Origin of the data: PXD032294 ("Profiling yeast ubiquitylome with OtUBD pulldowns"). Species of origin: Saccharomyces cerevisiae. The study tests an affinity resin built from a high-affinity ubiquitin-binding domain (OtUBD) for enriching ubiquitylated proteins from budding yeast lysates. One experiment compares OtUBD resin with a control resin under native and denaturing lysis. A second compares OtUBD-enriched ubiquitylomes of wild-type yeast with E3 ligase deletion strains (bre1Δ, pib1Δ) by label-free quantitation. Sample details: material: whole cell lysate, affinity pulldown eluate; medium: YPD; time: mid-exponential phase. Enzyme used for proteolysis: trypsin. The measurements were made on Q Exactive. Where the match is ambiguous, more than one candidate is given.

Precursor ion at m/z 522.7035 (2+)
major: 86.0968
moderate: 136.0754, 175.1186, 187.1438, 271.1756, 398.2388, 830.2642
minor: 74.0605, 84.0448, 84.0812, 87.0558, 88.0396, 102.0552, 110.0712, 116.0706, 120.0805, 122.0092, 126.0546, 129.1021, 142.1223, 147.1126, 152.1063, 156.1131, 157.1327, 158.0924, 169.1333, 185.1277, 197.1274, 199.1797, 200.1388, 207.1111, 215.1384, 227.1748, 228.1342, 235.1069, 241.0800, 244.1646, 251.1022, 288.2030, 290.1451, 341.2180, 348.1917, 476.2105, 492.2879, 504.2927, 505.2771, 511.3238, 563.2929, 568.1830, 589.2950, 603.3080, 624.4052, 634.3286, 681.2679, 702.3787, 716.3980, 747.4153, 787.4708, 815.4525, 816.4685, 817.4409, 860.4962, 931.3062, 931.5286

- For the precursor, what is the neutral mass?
  Subtract 1.00728 from the m/z and multiply the result by 2: 1043.392 Da.

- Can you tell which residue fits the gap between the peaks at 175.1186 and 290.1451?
  The match is aspartate (D): gap 115.0265, residue mass 115.0269.

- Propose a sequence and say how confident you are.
    LTC[+45.9877]LC[+45.9877]EDR [firm, 99%]

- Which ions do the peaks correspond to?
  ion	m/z
immonium T	74.0605
immonium E-H2O	84.0448
immonium L/I	86.0968
immonium D	88.0396
immonium E	102.0552
y1-NH3	158.0924
y1	175.1186
a2	187.1438
b2-H2O	197.1274
b2	215.1384
y2	290.1451
y4	568.1830
y5	681.2679
y6	830.2642
y7	931.3062
Probably mixed in: NLLLLGEDR, charge 2, m/z 521.80; its peaks: b2 228.1342, b3 341.2180, y4 476.2105, y5 589.2950, b6 624.4052, y6 702.3787